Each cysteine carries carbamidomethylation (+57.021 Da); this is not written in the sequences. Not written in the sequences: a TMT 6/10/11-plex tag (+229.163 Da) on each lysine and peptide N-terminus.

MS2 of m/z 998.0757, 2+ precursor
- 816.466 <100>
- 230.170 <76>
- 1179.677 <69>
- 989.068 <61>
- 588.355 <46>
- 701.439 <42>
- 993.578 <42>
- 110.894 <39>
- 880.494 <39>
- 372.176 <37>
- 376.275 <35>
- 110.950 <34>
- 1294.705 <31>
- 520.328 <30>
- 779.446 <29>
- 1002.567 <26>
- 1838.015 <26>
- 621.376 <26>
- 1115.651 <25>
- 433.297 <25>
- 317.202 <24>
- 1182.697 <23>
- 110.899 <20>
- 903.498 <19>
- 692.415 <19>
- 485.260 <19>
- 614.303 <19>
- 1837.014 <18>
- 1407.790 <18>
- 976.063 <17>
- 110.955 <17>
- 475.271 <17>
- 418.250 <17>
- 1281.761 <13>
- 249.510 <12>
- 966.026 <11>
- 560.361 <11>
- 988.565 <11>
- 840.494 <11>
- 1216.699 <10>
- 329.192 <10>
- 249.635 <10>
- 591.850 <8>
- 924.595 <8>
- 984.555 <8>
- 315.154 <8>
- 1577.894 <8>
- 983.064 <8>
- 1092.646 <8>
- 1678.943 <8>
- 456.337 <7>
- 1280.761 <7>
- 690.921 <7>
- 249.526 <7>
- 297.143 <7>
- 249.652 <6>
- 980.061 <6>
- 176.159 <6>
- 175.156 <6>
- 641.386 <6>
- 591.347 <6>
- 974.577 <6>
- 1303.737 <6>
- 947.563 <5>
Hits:
1. STGLIDSVLTSATSGK (high, 99%)
Modifications: only the fixed ones | Chemical formula: C80[13C]8H153N19[15N]2O30 | Monoisotopic mass: 1994.1301 Da | Share of listed intensity explained: 66% | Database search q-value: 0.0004 | Protein: ABC transporter substrate-binding protein (DQK91_16210, A0A6P1ZEA1) | Order taken from the database: none
Peak assignments:
- 816.466 <100> = b6
- 230.170 <76> = cleaved tag
- 1179.677 <69> = y10
- 989.068 <61> = parent-H2O(2+)
- 588.355 <46> = b4
- 701.439 <42> = b5
- 993.578 <42> = y8
- 110.894 <39> = ?
- 880.494 <39> = y7
- 372.176 <37> = ?
- 376.275 <35> = y1
- 110.950 <34> = ?
- 1294.705 <31> = y11
- 520.328 <30> = y3
- 779.446 <29> = y6
- 1002.567 <26> = b8
- 1838.015 <26> = ?
- 621.376 <26> = y4
- 1115.651 <25> = b9
- 433.297 <25> = y2
- 317.202 <24> = b1
- 1182.697 <23> = ?
- 110.899 <20> = ?
- 903.498 <19> = b7
- 692.415 <19> = y5
- 485.260 <19> = ?
- 614.303 <19> = ?
- 1837.014 <18> = ?
- 1407.790 <18> = y12
- 976.063 <17> = ?
- 110.955 <17> = ?
- 475.271 <17> = b3
- 418.250 <17> = b2
- 1281.761 <13> = ?
- 249.510 <12> = ?
- 966.026 <11> = ?
- 560.361 <11> = a4
- 988.565 <11> = ?
- 840.494 <11> = ?
- 1216.699 <10> = b10
- 329.192 <10> = ?
- 249.635 <10> = ?
- 591.850 <8> = ?
- 924.595 <8> = ?
- 984.555 <8> = b8-H2O
- 315.154 <8> = ?
- 1577.894 <8> = y14
- 983.064 <8> = ?
- 1092.646 <8> = y9
- 1678.943 <8> = y15
- 456.337 <7> = ?
- 1280.761 <7> = ?
- 690.921 <7> = ?
- 249.526 <7> = ?
- 297.143 <7> = ?
- 249.652 <6> = ?
- 980.061 <6> = ?
- 176.159 <6> = ?
- 175.156 <6> = ?
- 641.386 <6> = ?
- 591.347 <6> = ?
- 974.577 <6> = a8
- 1303.737 <6> = b11
- 947.563 <5> = ?

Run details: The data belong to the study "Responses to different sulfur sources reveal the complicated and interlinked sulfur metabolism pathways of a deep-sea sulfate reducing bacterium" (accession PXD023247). Species: Oceanidesulfovibrio marinus. A sulfate-reducing bacterium isolated from deep-sea cold seep sediment was grown in sulfate-reducing medium with different added sulfur sources (sulfate, thiosulfate, sulfite, sulfide) or incubated in situ at a cold seep versus the laboratory, and its proteome was compared by TMT-labelled quantitative proteomics. The runs are high-pH reverse-phase fractions of a pooled TMT-labelled peptide mixture. Sample conditions: run type: fraction series; strain: CS1; material: cells. The protein sample was treated with trypsin for digestion. Mass spectrometer Q Exactive Plus, fragmentation HCD.